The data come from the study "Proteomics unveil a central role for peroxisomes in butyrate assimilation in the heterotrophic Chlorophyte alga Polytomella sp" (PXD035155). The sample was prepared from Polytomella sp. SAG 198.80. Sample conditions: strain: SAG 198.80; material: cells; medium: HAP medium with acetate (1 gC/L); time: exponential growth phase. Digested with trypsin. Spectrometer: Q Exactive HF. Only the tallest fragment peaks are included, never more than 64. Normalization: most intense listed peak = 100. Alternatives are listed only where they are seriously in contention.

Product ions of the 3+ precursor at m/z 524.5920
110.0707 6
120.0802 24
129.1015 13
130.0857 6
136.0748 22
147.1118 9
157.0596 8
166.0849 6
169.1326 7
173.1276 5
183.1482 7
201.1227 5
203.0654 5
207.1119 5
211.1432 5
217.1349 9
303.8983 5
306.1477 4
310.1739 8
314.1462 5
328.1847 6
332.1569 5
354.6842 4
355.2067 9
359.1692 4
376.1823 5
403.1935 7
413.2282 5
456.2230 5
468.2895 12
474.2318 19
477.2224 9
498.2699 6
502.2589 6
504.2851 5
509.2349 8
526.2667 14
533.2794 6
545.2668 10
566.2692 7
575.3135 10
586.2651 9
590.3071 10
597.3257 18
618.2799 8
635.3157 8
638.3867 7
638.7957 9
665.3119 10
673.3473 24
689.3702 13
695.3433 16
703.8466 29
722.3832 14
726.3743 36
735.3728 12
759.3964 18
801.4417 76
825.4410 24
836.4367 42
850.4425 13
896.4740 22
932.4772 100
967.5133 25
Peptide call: SDPSFAAAVEELHAK
Conf.: 99%
Modified residues: none; Elemental formula: C69H106N18O24; Theoretical neutral mass: 1570.7627 Da; Intensity explained: 32%; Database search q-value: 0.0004; Protein match: Acyltransferase (PPAR00522_LOCUS17461, A0A7S0YRY4); Position in protein: 286-300; Observed mass: 1570.754 Da
Annotation:
110.0707 6 imm H
120.0802 24 imm F
129.1015 13 y1-H2O
130.0857 6 y1-NH3
136.0748 22 unknown
147.1118 9 y1
157.0596 8 unknown
166.0849 6 unknown
169.1326 7 unknown
173.1276 5 unknown
183.1482 7 unknown
201.1227 5 y2-NH3
203.0654 5 b2
207.1119 5 unknown
211.1432 5 unknown
217.1349 9 unknown
303.8983 5 unknown
306.1477 4 unknown
310.1739 8 unknown
314.1462 5 int. PSF-H2O
328.1847 6 unknown
332.1569 5 int. PSF
354.6842 4 y6-H2O 2+
355.2067 9 y3
359.1692 4 unknown
376.1823 5 unknown
403.1935 7 int. PSFA
413.2282 5 y7 2+
456.2230 5 unknown
468.2895 12 y4
474.2318 19 int. PSFAA
477.2224 9 unknown
498.2699 6 unknown
502.2589 6 unknown
504.2851 5 unknown
509.2349 8 int. EELH
526.2667 14 unknown
533.2794 6 unknown
545.2668 10 int. PSFAAA
566.2692 7 unknown
575.3135 10 unknown
586.2651 9 unknown
590.3071 10 unknown
597.3257 18 y5
618.2799 8 unknown
635.3157 8 unknown
638.3867 7 unknown
638.7957 9 unknown
665.3119 10 unknown
673.3473 24 unknown
689.3702 13 unknown
695.3433 16 unknown
703.8466 29 unknown
722.3832 14 unknown
726.3743 36 y6
735.3728 12 unknown
759.3964 18 unknown
801.4417 76 unknown
825.4410 24 y7
836.4367 42 unknown
850.4425 13 unknown
896.4740 22 y8
932.4772 100 unknown
967.5133 25 y9